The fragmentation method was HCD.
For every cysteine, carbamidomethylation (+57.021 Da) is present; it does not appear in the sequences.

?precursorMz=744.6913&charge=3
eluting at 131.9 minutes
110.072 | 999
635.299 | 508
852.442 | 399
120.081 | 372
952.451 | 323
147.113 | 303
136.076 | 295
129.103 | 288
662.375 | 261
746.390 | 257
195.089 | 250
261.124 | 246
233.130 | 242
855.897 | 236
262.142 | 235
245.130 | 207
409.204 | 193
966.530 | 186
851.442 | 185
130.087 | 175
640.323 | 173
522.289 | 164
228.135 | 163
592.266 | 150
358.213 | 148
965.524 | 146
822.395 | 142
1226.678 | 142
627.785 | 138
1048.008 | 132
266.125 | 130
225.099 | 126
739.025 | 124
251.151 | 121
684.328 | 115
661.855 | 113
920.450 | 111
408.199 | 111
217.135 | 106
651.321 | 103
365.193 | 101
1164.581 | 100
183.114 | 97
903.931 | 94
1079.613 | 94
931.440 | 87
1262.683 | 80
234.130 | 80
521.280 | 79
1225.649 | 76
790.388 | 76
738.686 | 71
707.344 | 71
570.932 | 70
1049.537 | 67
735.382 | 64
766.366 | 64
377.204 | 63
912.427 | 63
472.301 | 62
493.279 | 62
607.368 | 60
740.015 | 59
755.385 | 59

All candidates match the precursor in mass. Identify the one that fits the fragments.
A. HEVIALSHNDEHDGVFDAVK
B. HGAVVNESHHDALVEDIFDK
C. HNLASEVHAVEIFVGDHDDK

B, peptide HGAVVNESHHDALVEDIFDK.

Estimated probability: 99%
Ion assignments: 110.072: H immonium; 120.081: F immonium; 129.103: y1-H2O; 130.087: y1-NH3; 147.113: y1; 195.089: b2; 225.099: int SH; 228.135: int GAV; 262.142: y2; 266.125: b3; 365.193: b4; 409.204: y3; 522.289: y4; 592.266: b11 2+; 627.785: b12 2+; 651.321: y11 2+; 684.328: b13 2+; 707.344: b7; 738.686: prec-H2O 3+; 739.025: prec-NH3 3+; 766.366: y6; 855.897: b16 2+; 903.931: b17-NH3 2+; 912.427: b17 2+; 931.440: b9; 1048.008: y19 2+; 1049.537: y9; 1164.581: y10